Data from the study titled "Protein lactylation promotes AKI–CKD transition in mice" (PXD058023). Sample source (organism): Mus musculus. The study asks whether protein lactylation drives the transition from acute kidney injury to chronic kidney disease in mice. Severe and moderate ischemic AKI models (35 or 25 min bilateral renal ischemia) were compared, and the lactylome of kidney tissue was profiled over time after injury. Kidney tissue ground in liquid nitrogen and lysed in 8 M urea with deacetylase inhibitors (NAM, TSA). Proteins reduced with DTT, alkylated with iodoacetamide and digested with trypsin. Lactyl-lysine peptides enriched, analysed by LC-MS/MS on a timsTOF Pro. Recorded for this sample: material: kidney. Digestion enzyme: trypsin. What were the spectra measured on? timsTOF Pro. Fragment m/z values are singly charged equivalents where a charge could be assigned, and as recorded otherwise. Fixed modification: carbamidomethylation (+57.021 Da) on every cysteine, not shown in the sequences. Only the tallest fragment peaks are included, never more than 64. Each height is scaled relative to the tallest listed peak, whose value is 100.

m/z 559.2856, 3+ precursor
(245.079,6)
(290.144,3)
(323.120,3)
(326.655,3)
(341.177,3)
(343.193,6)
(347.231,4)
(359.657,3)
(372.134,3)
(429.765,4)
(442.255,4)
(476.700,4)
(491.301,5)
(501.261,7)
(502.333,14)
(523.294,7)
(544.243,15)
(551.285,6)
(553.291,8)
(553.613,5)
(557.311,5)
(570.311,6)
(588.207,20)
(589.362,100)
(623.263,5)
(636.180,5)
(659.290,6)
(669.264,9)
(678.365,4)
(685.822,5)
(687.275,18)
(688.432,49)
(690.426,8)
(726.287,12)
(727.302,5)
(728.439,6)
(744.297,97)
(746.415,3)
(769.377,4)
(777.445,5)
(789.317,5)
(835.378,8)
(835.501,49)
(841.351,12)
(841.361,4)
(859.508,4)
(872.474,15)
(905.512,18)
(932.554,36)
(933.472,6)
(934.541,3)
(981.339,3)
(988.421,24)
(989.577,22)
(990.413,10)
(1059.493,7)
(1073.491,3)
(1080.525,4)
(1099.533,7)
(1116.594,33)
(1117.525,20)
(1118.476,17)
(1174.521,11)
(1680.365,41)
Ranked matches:
  M[+15.9949]HSSEVGPFVSK[+86.0368]IR (prob. 90%)
Mods: oxidation on M1 and hydroxyisobutyrylation on K12
Precursor mass error: -3.0 ppm
Intensity explained: 59%
Precursor neutral mass: 1674.835 Da
Peak assignments: 372.134 (b3), 502.333 (y3), 544.243 (b10^2), 553.613 (parent-NH3^3), 588.207 (b5), 589.362 (y4), 669.264 (b6-H2O), 685.822 (b12-H2O^2), 687.275 (b6), 688.432 (y5), 726.287 (b7-H2O), 744.297 (b7), 835.501 (y6), 841.351 (b8), 932.554 (y7), 988.421 (b9), 989.577 (y8), 1174.521 (b11)